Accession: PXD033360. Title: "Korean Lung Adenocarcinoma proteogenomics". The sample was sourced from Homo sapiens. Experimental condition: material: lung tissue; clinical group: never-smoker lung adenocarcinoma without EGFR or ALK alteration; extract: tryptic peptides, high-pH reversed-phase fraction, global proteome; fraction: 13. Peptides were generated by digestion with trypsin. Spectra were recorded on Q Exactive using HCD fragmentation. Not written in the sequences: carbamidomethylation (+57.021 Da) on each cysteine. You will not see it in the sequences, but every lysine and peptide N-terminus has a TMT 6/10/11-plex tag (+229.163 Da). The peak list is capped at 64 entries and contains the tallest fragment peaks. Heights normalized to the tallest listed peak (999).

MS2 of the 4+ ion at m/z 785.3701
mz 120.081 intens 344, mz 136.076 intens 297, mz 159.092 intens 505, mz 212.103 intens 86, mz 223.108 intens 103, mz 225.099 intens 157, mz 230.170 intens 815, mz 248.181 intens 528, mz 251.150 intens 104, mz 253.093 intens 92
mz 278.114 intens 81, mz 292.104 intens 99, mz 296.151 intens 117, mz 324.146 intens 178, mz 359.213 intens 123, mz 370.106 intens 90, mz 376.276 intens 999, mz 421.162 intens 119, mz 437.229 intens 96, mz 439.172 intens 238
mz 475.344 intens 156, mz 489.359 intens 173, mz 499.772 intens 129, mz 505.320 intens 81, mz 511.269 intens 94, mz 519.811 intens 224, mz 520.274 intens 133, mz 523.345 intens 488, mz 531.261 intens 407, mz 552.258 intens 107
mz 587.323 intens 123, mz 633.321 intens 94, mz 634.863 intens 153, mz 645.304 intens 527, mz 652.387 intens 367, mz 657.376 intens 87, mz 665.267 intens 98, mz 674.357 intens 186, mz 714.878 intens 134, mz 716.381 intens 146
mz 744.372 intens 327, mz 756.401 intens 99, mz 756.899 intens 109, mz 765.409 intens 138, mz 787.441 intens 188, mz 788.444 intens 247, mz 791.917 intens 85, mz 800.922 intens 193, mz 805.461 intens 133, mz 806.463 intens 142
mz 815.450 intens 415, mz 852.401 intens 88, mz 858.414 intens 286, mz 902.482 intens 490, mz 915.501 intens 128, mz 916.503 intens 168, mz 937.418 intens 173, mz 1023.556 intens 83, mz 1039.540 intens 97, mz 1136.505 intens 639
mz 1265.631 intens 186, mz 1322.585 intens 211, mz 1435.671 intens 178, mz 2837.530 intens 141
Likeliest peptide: EGDNVNYDWIHWDPEHSYEFK (prob. 99%)
Modified residues: only the fixed ones
Elemental formula: C139[13C]8H198N32[15N]2O43
Mass error: -1.5 ppm
Bond coverage: 15 of 20
Neutral mass: 3137.451 Da
Residues the ladder does not order: G2-D3, Y7-D8, H11-D13, P14-E15
Peaks accounted for: 120.08 [F immonium], 136.08 [Y immonium], 159.09 [W immonium], 225.10 [int. HS], 230.17 [intact tag], 251.15 [int. IH], 278.11 [int. NY], 296.15 [int. HW-CO], 324.15 [int. HW], 359.21 [b1+], 376.28 [y1+], 437.23 [int. WIH], 439.17 [int. HWD], 511.27 [y6-H2O++], 520.27 [y6++], 523.35 [y2+], 531.26 [b3+], 552.26 [int. DWIH], 633.32 [y8++], 645.30 [b4+], 652.39 [y3+], 716.38 [a5+], 744.37 [b5+], 815.45 [y4+], 852.40 [y11++], 858.41 [b6+], 902.48 [y5+], 937.42 [b13++], 1039.54 [y6+], 1136.51 [b8+], 1265.63 [y8+], 1322.59 [b9+], 1435.67 [b10+]